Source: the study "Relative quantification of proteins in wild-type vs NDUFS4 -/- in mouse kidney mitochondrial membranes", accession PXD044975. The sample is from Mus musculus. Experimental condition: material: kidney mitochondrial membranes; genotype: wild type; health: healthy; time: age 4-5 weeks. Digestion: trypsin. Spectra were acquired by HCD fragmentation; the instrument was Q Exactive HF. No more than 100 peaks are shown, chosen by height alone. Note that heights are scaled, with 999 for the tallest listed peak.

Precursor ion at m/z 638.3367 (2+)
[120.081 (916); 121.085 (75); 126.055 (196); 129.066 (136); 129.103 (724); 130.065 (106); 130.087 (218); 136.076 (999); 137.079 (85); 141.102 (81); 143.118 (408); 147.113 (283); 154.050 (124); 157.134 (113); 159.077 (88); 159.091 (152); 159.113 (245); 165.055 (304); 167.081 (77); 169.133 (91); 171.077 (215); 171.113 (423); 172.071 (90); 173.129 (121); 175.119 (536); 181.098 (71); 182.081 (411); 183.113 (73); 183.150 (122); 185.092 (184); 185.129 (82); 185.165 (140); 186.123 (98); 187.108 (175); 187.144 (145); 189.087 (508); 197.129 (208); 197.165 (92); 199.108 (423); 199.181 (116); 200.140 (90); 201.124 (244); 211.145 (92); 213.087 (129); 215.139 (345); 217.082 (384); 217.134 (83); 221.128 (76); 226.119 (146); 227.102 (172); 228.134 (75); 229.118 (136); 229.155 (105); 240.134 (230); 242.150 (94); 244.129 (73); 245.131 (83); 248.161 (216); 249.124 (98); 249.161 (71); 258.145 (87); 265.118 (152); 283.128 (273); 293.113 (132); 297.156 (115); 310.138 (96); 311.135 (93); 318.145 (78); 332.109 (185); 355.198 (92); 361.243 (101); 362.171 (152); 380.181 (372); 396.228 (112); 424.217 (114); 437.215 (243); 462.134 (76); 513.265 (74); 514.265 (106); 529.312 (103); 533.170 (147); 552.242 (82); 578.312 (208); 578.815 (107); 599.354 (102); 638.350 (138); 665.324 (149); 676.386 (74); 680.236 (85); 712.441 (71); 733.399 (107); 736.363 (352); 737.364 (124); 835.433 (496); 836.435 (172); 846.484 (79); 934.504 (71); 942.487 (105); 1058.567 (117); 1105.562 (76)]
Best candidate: GLGNVVALDFDR (0.99)
Mods: none; Molecular formula: C56H90N16O18; Precursor error: -2.4 ppm; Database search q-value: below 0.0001; Organism: Mus musculus; Termini: one end was not made by the enzyme; Residues the ladder does not order: G1-L2, F10-D11
Peak labels: imm(F) at 120.081 | imm(F) M+1 at 121.085 | a2 at 143.118 | b2 at 171.113 | y1 at 175.119 | a3 at 200.140 | b3 at 228.134 | b5-NH3 at 424.217 | y3 at 437.215 | y4 at 552.242 | y5 at 665.324 | y6 at 736.363 | y6 M+1 at 737.364 | y7 at 835.433 | y7 M+1 at 836.435 | y8 at 934.504 | y10 at 1105.562